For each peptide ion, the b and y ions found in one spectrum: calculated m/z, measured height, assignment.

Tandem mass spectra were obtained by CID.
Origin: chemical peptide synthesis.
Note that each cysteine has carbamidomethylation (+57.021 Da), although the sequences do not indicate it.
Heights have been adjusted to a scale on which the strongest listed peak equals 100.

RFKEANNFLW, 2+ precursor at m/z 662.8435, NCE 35
205.097, Intensität 23 <y1>
304.177, Intensität 11 <b2>
318.181, Intensität 14 <y2>
373.701, Intensität 1 <b6(2+)>
430.722, Intensität 10 <b7(2+)>
432.272, Intensität 14 <b3>
504.257, Intensität 9 <b8(2+)>
511.259, Intensität 4 <y8(2+)>
560.799, Intensität 100 <b9(2+)>
561.314, Intensität 100 <b4>
579.293, Intensität 3 <y4>
584.793, Intensität 1 <y9(2+)>
632.352, Intensität 28 <b5>
693.336, Intensität 1 <y5>
746.394, Intensität 13 <b6>
764.373, Intensität 3 <y6>
860.437, Intensität 13 <b7>
893.415, Intensität 2 <y7>
1007.506, Intensität 23 <b8>
1021.510, Intensität 2 <y8>
1120.590, Intensität 32 <b9>
1168.579, Intensität 1 <y9>

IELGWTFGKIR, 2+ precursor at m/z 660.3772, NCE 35
243.134, Intensität 9 <b2>
288.203, Intensität 3 <y2>
356.218, Intensität 2 <b3>
361.221, Intensität 1 <y6(2+)>
413.239, Intensität 1 <b4>
416.298, Intensität 2 <y3>
454.261, Intensität 4 <y7(2+)>
473.319, Intensität 10 <y4>
482.772, Intensität 13 <y8(2+)>
516.779, Intensität 1 <b9(2+)>
539.314, Intensität 100 <y9(2+)>
573.321, Intensität 1 <b10(2+)>
599.319, Intensität 3 <b5>
603.835, Intensität 20 <y10(2+)>
620.388, Intensität 15 <y5>
700.366, Intensität 1 <b6>
721.436, Intensität 33 <y6>
847.435, Intensität 1 <b7>
904.456, Intensität 1 <b8>
907.515, Intensität 13 <y7>
964.536, Intensität 26 <y8>
1032.551, Intensität 1 <b9>
1077.620, Intensität 18 <y9>
1145.635, Intensität 4 <b10>
1206.663, Intensität 1 <y10>

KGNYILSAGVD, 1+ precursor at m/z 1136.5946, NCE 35
361.172, Intensität 1 <y4>
448.204, Intensität 3 <y5>
463.230, Intensität 2 <b4>
561.288, Intensität 3 <y6>
576.314, Intensität 15 <b5>
674.372, Intensität 2 <y7>
689.398, Intensität 32 <b6>
776.430, Intensität 16 <b7>
837.435, Intensität 1 <y8>
847.467, Intensität 48 <b8>
904.489, Intensität 18 <b9>
951.478, Intensität 1 <y9>
1003.557, Intensität 100 <b10>
1008.500, Intensität 2 <y10>

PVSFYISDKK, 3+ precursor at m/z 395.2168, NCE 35
138.108, Intensität 14 <y2(2+)>
147.113, Intensität 4 <y1>
195.621, Intensität 1 <y3(2+)>
197.128, Intensität 6 <b2>
239.137, Intensität 9 <y4(2+)>
275.208, Intensität 25 <y2>
284.160, Intensität 7 <b3>
295.679, Intensität 12 <y5(2+)>
377.211, Intensität 5 <y6(2+)>
390.235, Intensität 2 <y3>
431.229, Intensität 18 <b4>
450.745, Intensität 2 <y7(2+)>
477.267, Intensität 100 <y4>
494.261, Intensität 67 <y8(2+)>
519.269, Intensität 1 <b9(2+)>
543.795, Intensität 17 <y9(2+)>
590.351, Intensität 18 <y5>
594.292, Intensität 62 <b5>
707.376, Intensität 7 <b6>
753.414, Intensität 3 <y6>
794.408, Intensität 1 <b7>
900.483, Intensität 1 <y7>
909.435, Intensität 15 <b8>
987.515, Intensität 1 <y8>

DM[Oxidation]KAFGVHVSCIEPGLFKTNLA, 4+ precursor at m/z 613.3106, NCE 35
196.086, Intensität 1 <b3(2+)>
203.139, Intensität 1 <y2>
263.070, Intensität 1 <b2>
301.478, Intensität 1 <b8(3+)>
305.139, Intensität 1 <b5(2+)>
317.182, Intensität 1 <y3>
334.501, Intensität 1 <b9(3+)>
347.200, Intensität 1 <y6(2+)>
363.511, Intensität 1 <b10(3+)>
383.184, Intensität 1 <b7(2+)>
391.165, Intensität 1 <b3>
403.742, Intensität 2 <y7(2+)>
416.855, Intensität 1 <b11(3+)>
418.230, Intensität 1 <y4>
432.253, Intensität 1 <y8(2+)>
451.713, Intensität 1 <b8(2+)>
454.550, Intensität 2 <b12(3+)>
462.202, Intensität 1 <b4>
497.564, Intensität 5 <b13(3+)>
501.247, Intensität 1 <b9(2+)>
529.915, Intensität 2 <b14(3+)>
544.763, Intensität 1 <b10(2+)>
545.301, Intensität 2 <y10(2+)>
546.325, Intensität 6 <y5>
586.617, Intensität 11 <b16(3+)>
595.650, Intensität 7 <y16(3+)>
601.843, Intensität 2 <y11(2+)>
624.779, Intensität 8 <b11(2+)>
635.639, Intensität 2 <b17(3+)>
666.292, Intensität 1 <b6>
678.338, Intensität 1 <b18(3+)>
681.321, Intensität 19 <b12(2+)>
681.858, Intensität 19 <y12(2+)>
687.359, Intensität 1 <y19(3+)>
693.393, Intensität 14 <y6>
725.374, Intensität 1 <y13(2+)>
745.842, Intensität 100 <b13(2+)>
765.360, Intensität 1 <b7>
779.069, Intensität 3 <y21(3+)>
794.368, Intensität 1 <b14(2+)>
806.477, Intensität 3 <y7>
822.879, Intensität 19 <b15(2+)>
843.438, Intensität 1 <y15(2+)>
863.499, Intensität 3 <y8>
879.421, Intensität 9 <b16(2+)>
902.419, Intensität 1 <b8>
921.483, Intensität 1 <y17(2+)>
952.955, Intensität 4 <b17(2+)>
960.551, Intensität 12 <y9>
1001.487, Intensität 1 <b9>
1030.535, Intensität 1 <y19(2+)>
1067.527, Intensität 1 <b19(2+)>
1088.519, Intensität 1 <b10>
1089.594, Intensität 1 <y10>
1094.583, Intensität 1 <y20(2+)>
1124.548, Intensität 1 <b20(2+)>
1248.550, Intensität 1 <b11>
1361.634, Intensität 1 <b12>
1362.709, Intensität 1 <y12>
1490.677, Intensität 1 <b13>

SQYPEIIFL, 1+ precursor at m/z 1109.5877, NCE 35
379.161, Intensität 2 <b3>
392.254, Intensität 1 <y3>
476.214, Intensität 1 <b4>
505.338, Intensität 1 <y4>
605.257, Intensität 6 <b5>
634.381, Intensität 1 <y5>
718.341, Intensität 39 <b6>
731.434, Intensität 45 <y6>
831.425, Intensität 100 <b7>
894.497, Intensität 25 <y7>
978.493, Intensität 70 <b8>
1022.556, Intensität 1 <y8>